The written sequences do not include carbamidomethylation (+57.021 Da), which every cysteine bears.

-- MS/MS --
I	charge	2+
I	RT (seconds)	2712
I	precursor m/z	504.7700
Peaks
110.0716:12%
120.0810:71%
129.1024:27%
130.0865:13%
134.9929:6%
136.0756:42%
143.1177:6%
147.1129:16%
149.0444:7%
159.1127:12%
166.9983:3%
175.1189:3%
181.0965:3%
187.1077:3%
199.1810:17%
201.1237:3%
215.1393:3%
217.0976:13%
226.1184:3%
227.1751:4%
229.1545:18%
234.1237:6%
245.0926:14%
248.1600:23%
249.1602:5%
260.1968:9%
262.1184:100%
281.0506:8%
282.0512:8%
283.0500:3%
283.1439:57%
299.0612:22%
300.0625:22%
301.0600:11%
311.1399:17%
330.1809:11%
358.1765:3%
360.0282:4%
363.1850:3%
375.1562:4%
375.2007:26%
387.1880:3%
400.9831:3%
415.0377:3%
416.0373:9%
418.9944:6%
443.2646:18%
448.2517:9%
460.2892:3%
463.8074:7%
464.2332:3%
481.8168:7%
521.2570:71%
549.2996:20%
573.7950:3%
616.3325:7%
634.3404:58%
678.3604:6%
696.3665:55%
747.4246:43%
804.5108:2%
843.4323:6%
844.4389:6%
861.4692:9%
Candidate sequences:
1. FNILGTN[Deamidated]TK	0.99
Formula: C45H73N11O15; Theoretical neutral mass: 1007.5288 Da; Explained intensity: 53%; Bonds covered: 8 of 8; From protein: Signal transducer and activator of transcription 3 (STAT3, P40763); Protein positions: 384-392; Organism: Homo sapiens
Fragment matches: 120.0810 imm(F); 129.1024 y1-18; 130.0865 y1-17; 147.1129 y1; 199.1810 internal IL-28; 227.1751 internal IL; 234.1237 a2; 245.0926 b2-17; 248.1600 y2; 262.1184 b2; 358.1765 b3-17; 363.1850 y3; 375.2007 b3; 387.1880 internal LGTN[Deamidated]; 464.2332 y4; 521.2570 y5; 616.3325 y6-18; 634.3404 y6; 747.4246 y7; 844.4389 y8-17; 861.4692 y8

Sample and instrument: The biological material was derived from Homo sapiens. Enzyme used for proteolysis: trypsin. MS/MS fragmentation: HCD.